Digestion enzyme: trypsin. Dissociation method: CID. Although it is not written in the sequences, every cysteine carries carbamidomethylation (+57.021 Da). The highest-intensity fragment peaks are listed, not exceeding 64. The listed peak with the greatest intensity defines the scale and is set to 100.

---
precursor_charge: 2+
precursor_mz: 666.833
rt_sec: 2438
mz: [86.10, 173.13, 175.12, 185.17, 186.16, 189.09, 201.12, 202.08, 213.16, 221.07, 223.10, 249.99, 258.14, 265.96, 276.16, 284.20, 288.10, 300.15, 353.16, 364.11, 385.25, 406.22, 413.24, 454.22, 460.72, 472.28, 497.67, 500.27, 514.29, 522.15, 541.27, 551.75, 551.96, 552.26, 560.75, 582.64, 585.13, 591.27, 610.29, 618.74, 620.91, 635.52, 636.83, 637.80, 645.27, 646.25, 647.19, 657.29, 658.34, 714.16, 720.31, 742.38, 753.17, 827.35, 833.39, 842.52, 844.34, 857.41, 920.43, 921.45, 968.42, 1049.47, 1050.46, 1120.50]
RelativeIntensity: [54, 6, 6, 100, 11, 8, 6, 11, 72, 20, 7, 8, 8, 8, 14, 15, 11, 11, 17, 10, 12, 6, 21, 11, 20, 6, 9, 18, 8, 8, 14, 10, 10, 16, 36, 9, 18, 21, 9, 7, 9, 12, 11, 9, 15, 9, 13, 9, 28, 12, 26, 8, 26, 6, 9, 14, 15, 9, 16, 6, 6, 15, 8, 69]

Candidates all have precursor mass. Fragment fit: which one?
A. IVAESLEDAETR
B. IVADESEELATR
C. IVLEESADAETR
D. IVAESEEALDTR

Candidate A. Series b and y, matched ions: 15 for A, 8 for B, 7 for C and 13 for D.

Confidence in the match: near certain
Peak identities:
86.10	immonium L/I
175.12	y1
185.17	a2
201.12	internal-SL
213.16	b2
276.16	y2
284.20	b3
413.24	b4
460.72	y8(2+)
500.27	b5
551.75	y10-H2O(2+)
560.75	y10(2+)
591.27	y5
610.29	y11(2+)
720.31	y6
742.38	b7
833.39	y7
857.41	b8
920.43	y8
1049.47	y9
1120.50	y10